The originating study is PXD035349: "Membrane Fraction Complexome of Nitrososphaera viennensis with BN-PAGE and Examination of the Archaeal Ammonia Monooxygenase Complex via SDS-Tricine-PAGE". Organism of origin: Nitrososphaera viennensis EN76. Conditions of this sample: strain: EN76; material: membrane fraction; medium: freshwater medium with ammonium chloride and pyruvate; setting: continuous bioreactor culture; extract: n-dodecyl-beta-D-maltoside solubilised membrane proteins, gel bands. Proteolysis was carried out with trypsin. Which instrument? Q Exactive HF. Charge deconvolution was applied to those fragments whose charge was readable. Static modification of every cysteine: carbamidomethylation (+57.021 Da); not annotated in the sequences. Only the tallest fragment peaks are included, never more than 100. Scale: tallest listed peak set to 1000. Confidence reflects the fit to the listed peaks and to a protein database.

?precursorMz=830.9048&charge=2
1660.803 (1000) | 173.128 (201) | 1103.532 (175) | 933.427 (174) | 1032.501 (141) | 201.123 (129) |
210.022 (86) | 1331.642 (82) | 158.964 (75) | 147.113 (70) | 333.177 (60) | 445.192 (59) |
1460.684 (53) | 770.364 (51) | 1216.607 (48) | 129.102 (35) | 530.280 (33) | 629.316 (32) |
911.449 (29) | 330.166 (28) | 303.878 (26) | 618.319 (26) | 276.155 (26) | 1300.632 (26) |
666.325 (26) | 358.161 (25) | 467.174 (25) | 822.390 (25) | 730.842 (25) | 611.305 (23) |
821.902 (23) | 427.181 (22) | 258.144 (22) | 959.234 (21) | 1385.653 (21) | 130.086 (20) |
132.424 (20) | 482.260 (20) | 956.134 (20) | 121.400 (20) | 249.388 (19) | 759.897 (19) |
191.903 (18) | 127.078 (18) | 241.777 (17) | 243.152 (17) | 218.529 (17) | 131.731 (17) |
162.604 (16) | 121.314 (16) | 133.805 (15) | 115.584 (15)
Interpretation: not identified
Precursor neutral mass: 1659.795 Da